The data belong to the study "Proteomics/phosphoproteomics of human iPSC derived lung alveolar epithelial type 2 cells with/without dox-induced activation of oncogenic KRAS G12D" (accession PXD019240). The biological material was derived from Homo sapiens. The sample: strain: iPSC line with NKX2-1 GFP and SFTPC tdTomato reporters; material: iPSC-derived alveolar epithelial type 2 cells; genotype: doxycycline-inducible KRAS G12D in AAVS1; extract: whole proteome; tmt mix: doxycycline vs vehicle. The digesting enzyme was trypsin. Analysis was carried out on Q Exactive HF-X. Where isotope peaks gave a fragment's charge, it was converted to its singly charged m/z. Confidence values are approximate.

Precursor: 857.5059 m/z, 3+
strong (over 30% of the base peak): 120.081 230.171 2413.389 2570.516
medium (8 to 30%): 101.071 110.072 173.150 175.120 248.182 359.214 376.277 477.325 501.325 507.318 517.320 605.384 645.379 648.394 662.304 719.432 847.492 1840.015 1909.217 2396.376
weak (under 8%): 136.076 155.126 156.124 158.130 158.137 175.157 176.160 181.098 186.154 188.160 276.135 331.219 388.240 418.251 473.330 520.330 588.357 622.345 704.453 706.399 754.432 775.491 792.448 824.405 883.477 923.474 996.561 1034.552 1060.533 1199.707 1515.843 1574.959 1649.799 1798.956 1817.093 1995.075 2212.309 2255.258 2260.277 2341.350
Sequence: [+229.1629]-EGMDVVK[+229.1629]K[+229.1629]IESFGSK[+229.1629]
Probability correct: 0.99
PTMs: a TMT 6/10/11-plex tag on the N-terminus, a TMT 6/10/11-plex tag on K7, a TMT 6/10/11-plex tag on K8 and a TMT 6/10/11-plex tag on K15
Molecular formula: C104[13C]16H200N22[15N]4O32S
Theoretical neutral mass: 2569.4961 Da
Precursor error: -0.1 ppm
Matched intensity: 44%
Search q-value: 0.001
From protein: Peptidyl-prolyl cis-trans isomerase F, mitochondrial (PPIF, P30405)
Assignments: F immonium = 120.081, tag ion = 230.171, a1+ = 331.219, b1+ = 359.214, y1+ = 376.277, a2+ = 388.240, y3+ = 520.330, b4+ = 662.304, y5+ = 754.432, y6+ = 883.477, y7+ = 996.561, b8+ = 1574.959, b10+ = 1817.093, y11+ = 1909.217, y14+ = 2212.309, parent+ = 2570.516